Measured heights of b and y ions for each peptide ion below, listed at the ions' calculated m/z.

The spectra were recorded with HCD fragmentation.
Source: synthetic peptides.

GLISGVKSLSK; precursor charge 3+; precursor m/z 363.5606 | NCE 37
147.113   540 (y1); 171.113   560 (b2);
234.145   750 (y2); 281.682   60 (y5^2);
284.197   30 (b3); 331.216   60 (y6^2);
347.229   240 (y3); 359.727   170 (y7^2);
371.229   50 (b4); 403.243   370 (y8^2);
434.261   1000 (y4); 527.319   50 (b6);
562.356   660 (y5); 661.424   90 (y6);
718.446   230 (y7); 805.478   450 (y8)

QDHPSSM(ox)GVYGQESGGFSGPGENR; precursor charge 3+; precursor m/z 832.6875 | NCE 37
175.119   220 (y1); 238.117   180 (y4^2);
244.093   40 (b2); 286.643   100 (y5^2);
289.162   450 (y2); 381.152   240 (b3);
400.156   50 (b7^2); 418.204   50 (y3);
428.666   100 (b8^2); 432.204   90 (y8^2);
460.715   10 (y9^2); 475.226   90 (y4);
478.204   140 (b4); 559.732   20 (b10^2);
565.237   80 (b5); 572.279   470 (y5);
588.243   20 (b11^2); 597.263   20 (y12^2);
629.300   840 (y6); 652.269   100 (b6);
716.332   1000 (y7); 799.304   90 (b7);
856.325   320 (b8); 863.401   350 (y8);
920.422   360 (y9); 955.394   320 (b9);
977.444   710 (y10); 1064.476   810 (y11);
1118.457   80 (b10); 1175.479   140 (b11);
1193.518   340 (y12); 1303.537   30 (b12);
1321.577   40 (y13); 1378.598   130 (y14);
1541.661   70 (y15)

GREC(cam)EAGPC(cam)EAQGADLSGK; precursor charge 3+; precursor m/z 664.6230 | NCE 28
147.113   20 (y1); 204.134   100 (y2);
214.130   20 (b2); 291.166   180 (y3);
343.172   20 (b3); 380.656   60 (b7^2);
388.201   50 (y8^2); 404.250   130 (y4);
423.719   40 (y9^2); 429.182   130 (b8^2);
503.203   50 (b4); 509.197   210 (b9^2);
519.277   110 (y5); 568.256   20 (y11^2);
573.719   360 (b10^2); 590.314   120 (y6);
609.237   250 (b11^2); 616.782   490 (y12^2);
632.246   200 (b5); 645.293   150 (y13^2);
647.336   1000 (y7); 673.267   100 (b12^2);
680.812   20 (y14^2); 701.777   60 (b13^2);
703.283   470 (b6); 760.304   860 (b7);
775.394   440 (y8); 794.809   30 (b15^2);
846.432   520 (y9); 857.357   30 (b8);
975.474   240 (y10); 1017.388   110 (b9);
1135.505   90 (y11); 1146.430   120 (b10);
1217.467   100 (b11); 1232.558   30 (y12);
1289.579   20 (y13)

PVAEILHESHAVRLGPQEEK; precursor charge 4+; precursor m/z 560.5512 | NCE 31
147.113   187 (y1); 197.128   264 (b2);
268.166   66 (b3); 276.155   143 (y2);
380.721   55 (b7^2); 397.208   88 (b4);
405.198   22 (y3); 445.243   44 (b8^2);
450.909   22 (y12^3); 488.759   11 (b9^2);
510.292   77 (b5); 539.609   242 (y14^3);
557.288   33 (b10^2); 563.814   55 (y10^2);
577.304   154 (y15^3); 592.807   11 (b11^2);
612.336   33 (b17^3); 614.999   121 (y16^3);
623.376   33 (b6); 630.309   33 (y5);
632.344   77 (y11^2); 655.350   77 (b18^3);
658.013   132 (y17^3); 675.860   176 (y12^2);
681.692   1000 (y18^3); 687.331   44 (y6);
714.715   396 (y19^3); 720.391   11 (b13^2);
740.381   286 (y13^2); 800.415   44 (y7);
808.911   319 (y14^2); 865.453   176 (y15^2);
918.000   22 (b17^2); 921.995   66 (y16^2);
956.516   22 (y8); 986.516   33 (y17^2);
1022.035   22 (y18^2); 1055.584   22 (y9);
1126.621   22 (y10); 1350.712   22 (y12)

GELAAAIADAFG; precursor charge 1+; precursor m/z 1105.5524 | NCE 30
187.071   60 (b2); 223.108   40 (y2);
300.155   350 (b3); 371.193   360 (b4);
442.230   520 (b5); 513.267   1000 (b6);
626.351   290 (b7); 697.388   110 (b8);
812.415   150 (b9); 883.452   70 (b10)

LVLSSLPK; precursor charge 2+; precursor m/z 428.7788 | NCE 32
147.113   50 (y1); 213.160   340 (b2);
244.166   1000 (y2); 357.250   60 (y3);
444.282   70 (y4); 531.314   230 (y5);
644.398   860 (y6); 743.466   120 (y7)

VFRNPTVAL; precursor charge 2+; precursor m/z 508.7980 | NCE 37
132.102   790 (y1); 203.139   1000 (y2);
358.198   200 (b6^2); 403.245   170 (b3);
517.288   290 (b4); 715.389   680 (b6);
770.452   310 (y7); 814.457   710 (b7);
885.494   340 (b8)

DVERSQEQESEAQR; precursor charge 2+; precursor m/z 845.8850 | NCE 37
175.119   500 (y1); 215.103   210 (b2);
303.178   70 (y2); 344.145   50 (b3);
374.215   380 (y3); 422.693   20 (b7^2);
486.723   30 (b8^2); 500.246   140 (b4);
503.257   50 (y4); 551.244   40 (b9^2);
587.278   60 (b5); 590.289   360 (y5);
594.760   10 (b10^2); 674.316   330 (y11^2);
715.337   80 (b6); 719.332   140 (y6);
738.837   60 (y12^2); 788.372   1000 (y13^2);
844.380   210 (b7); 847.390   240 (y7);
972.438   110 (b8); 976.433   190 (y8);
1101.481   180 (b9); 1104.492   120 (y9);
1188.513   60 (b10); 1191.524   330 (y10);
1317.555   230 (b11); 1388.592   80 (b12);
1516.651   90 (b13)

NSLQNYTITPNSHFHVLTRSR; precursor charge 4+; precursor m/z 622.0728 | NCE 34
175.119   60 (y1); 202.082   180 (b2);
262.151   20 (y2); 315.166   160 (b3);
384.884   10 (y9^3); 413.895   10 (y10^3);
434.759   30 (y7^2); 443.225   30 (b4);
451.909   10 (y11^3); 484.260   250 (y12^3);
508.293   50 (y8^2); 517.943   130 (y13^3);
557.268   40 (b5); 576.823   70 (y9^2);
589.320   10 (y15^3); 620.339   110 (y10^2);
632.384   20 (y5); 656.331   10 (b17^3);
677.360   130 (y11^2); 720.331   30 (b6);
725.887   1000 (y12^2); 731.452   10 (y6);
776.411   590 (y13^2); 832.953   340 (y14^2);
868.511   30 (y7); 883.476   330 (y15^2);
965.008   100 (y16^2); 1022.030   60 (y17^2);
1034.516   20 (b18^2)